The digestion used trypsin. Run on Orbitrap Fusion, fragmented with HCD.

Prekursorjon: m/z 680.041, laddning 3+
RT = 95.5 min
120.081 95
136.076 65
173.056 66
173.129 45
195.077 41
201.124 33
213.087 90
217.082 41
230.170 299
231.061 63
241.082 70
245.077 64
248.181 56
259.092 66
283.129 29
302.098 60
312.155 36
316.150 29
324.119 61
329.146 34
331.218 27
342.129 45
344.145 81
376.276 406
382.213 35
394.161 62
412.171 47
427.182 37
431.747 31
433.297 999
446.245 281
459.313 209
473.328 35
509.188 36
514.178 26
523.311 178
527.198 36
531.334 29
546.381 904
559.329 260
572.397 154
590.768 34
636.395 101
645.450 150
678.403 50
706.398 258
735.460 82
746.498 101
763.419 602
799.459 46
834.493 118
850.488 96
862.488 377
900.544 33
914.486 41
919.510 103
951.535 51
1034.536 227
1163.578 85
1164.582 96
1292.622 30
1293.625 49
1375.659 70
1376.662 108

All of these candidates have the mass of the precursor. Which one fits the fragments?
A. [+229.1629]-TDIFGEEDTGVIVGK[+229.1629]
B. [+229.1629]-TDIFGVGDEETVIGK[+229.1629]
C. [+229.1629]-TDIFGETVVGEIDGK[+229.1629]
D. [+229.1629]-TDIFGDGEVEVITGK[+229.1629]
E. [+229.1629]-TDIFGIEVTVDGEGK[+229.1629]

Choose B, [+229.1629]-TDIFGVGDEETVIGK[+229.1629].

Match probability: 0.99
Peak assignments:
y1 +K[+229.1629] 376.276
y2 +G 433.297
y3 +I 546.381
y4 +V 645.450
y5 +T 746.498
b1 +[+229.1629]-T 331.218
b2 +D 446.245
b3 +I 559.329
b4 +F 706.398
b5 +G 763.419
b6 +V 862.488
b7 +G 919.510
b8 +D 1034.536
b9 +E 1163.578
b10 +E 1292.622
b11-18 1375.659
a3 531.334
a4 678.403
a6 834.493
internal GD 173.056
internal TV-28 173.129
internal TV 201.124
internal DE-28 217.082
internal EE-18 241.082
internal DE 245.077
internal EE 259.092
internal GDE 302.098
internal GVGD 329.146
F immonium 120.081
intact tag 230.170
b9 iso1 1164.582
b11-18 iso1 1376.662